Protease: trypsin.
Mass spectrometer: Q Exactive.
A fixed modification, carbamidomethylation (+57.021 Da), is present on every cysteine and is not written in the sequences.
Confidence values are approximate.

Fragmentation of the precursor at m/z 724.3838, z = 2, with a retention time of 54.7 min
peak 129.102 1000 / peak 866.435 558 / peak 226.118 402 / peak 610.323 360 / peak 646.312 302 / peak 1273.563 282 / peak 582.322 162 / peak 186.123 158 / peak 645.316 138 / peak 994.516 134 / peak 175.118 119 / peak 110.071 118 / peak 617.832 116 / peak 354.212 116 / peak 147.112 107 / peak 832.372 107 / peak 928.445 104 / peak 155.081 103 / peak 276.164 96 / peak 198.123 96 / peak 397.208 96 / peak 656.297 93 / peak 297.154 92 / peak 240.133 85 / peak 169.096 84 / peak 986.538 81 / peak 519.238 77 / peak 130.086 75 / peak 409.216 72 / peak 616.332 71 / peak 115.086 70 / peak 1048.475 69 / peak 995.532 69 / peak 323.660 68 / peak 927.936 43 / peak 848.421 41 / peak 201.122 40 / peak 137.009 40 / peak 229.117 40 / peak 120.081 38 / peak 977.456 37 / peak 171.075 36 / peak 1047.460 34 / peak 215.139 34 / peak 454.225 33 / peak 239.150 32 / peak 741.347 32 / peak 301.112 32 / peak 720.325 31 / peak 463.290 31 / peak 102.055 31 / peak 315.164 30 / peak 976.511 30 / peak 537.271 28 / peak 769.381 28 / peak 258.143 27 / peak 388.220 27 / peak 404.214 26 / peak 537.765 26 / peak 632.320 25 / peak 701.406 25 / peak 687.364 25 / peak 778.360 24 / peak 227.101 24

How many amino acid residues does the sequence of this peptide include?
The peptide is 12 residues long.

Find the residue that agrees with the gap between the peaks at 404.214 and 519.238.
Between the peaks lies a gap of 115.024, matching aspartate (D), for which the residue mass is 115.027.

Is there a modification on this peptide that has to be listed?
No, nothing to report.

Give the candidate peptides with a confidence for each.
{"LDPQKPLHDQEK": "very high"}

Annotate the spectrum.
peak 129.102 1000 [y1-H2O] / peak 866.435 558 [y7] / peak 226.118 402 [unknown] / peak 610.323 360 [y10^2] / peak 646.312 302 [unknown] / peak 1273.563 282 [unknown] / peak 582.322 162 [b5] / peak 186.123 158 [unknown] / peak 645.316 138 [unknown] / peak 994.516 134 [unknown] / peak 175.118 119 [unknown] / peak 110.071 118 [imm(H)] / peak 617.832 116 [unknown] / peak 354.212 116 [int(PQK)] / peak 147.112 107 [y1] / peak 832.372 107 [unknown] / peak 928.445 104 [unknown] / peak 155.081 103 [unknown] / peak 276.164 96 [unknown] / peak 198.123 96 [unknown] / peak 397.208 96 [unknown] / peak 656.297 93 [y5] / peak 297.154 92 [unknown] / peak 240.133 85 [unknown] / peak 169.096 84 [unknown] / peak 986.538 81 [unknown] / peak 519.238 77 [y4] / peak 130.086 75 [y1-NH3] / peak 409.216 72 [unknown] / peak 616.332 71 [unknown] / peak 115.086 70 [unknown] / peak 1048.475 69 [unknown] / peak 995.532 69 [unknown] / peak 323.660 68 [unknown] / peak 927.936 43 [unknown] / peak 848.421 41 [y7-H2O] / peak 201.122 40 [a2] / peak 137.009 40 [unknown] / peak 229.117 40 [b2] / peak 120.081 38 [unknown] / peak 977.456 37 [unknown] / peak 171.075 36 [unknown] / peak 1047.460 34 [unknown] / peak 215.139 34 [unknown] / peak 454.225 33 [b4] / peak 239.150 32 [unknown] / peak 741.347 32 [unknown] / peak 301.112 32 [unknown] / peak 720.325 31 [int(PLHDQE)] / peak 463.290 31 [unknown] / peak 102.055 31 [imm(E)] / peak 315.164 30 [unknown] / peak 976.511 30 [y8-H2O] / peak 537.271 28 [unknown] / peak 769.381 28 [y6] / peak 258.143 27 [y2-H2O] / peak 388.220 27 [b7-NH3^2] / peak 404.214 26 [y3] / peak 537.765 26 [unknown] / peak 632.320 25 [unknown] / peak 701.406 25 [int(PQKPLH)] / peak 687.364 25 [unknown] / peak 778.360 24 [unknown] / peak 227.101 24 [unknown]

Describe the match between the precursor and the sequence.
From the calculated m/z, 724.3806, an error of +4.4 ppm follows.

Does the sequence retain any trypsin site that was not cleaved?
No missed sites.

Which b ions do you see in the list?
b2, b4 and b5.